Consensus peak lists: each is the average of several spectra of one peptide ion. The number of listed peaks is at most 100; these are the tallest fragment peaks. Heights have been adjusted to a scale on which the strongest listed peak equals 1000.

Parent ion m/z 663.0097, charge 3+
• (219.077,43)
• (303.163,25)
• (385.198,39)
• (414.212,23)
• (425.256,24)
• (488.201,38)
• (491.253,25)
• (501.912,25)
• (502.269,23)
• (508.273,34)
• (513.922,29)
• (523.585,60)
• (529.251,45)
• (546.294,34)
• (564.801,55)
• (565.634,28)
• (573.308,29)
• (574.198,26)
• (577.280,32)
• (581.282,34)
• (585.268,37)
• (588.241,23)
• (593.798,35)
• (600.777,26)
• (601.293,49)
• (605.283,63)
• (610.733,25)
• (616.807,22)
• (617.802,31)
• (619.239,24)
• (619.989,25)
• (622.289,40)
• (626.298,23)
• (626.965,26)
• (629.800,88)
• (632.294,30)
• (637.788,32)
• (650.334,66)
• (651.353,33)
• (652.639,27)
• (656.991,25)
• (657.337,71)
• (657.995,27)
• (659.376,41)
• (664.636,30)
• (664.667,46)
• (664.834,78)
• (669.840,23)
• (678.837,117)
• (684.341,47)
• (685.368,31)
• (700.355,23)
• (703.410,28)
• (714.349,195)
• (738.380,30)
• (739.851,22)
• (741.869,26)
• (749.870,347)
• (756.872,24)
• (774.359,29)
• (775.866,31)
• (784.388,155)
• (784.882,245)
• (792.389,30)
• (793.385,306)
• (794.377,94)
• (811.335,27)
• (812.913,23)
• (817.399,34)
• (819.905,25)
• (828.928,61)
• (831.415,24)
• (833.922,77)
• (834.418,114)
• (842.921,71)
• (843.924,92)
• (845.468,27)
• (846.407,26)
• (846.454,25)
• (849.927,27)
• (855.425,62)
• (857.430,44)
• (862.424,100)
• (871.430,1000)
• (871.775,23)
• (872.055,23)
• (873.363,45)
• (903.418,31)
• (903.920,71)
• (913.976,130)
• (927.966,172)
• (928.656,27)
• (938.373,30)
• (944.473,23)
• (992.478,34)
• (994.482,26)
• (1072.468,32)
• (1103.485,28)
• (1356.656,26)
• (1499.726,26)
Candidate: AELQYLHHHAGVAASVGLN
P(correct): 0.99
Modified residues: none; Explained intensity: 54%; Bonds covered: 10 of 18; Stretches of unproven order: A1-Y5, L6-H7, H9-V12
Peak labels: 303.163 [y3]; 385.198 [y4-NH3]; 414.212 [int YLH]; 605.283 [b5]; 656.991 [parent-H2O^3+]; 657.337 [parent-NH3^3+]; 669.840 [b12-H2O^2+]; 678.837 [b12^2+]; 700.355 [b6-H2O]; 714.349 [b13^2+]; 749.870 [b14^2+]; 784.388 [b15-H2O^2+]; 784.882 [b15-NH3^2+]; 793.385 [b15^2+]; 833.922 [b16-H2O^2+]; 834.418 [b16-NH3^2+]; 842.921 [b16^2+]; 855.425 [b7]; 862.424 [b17-H2O^2+]; 871.430 [b17^2+]; 927.966 [b18^2+]; 992.478 [b8]; 1356.656 [b12]

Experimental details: Sample: Zea mays. The method of fragmentation was CID.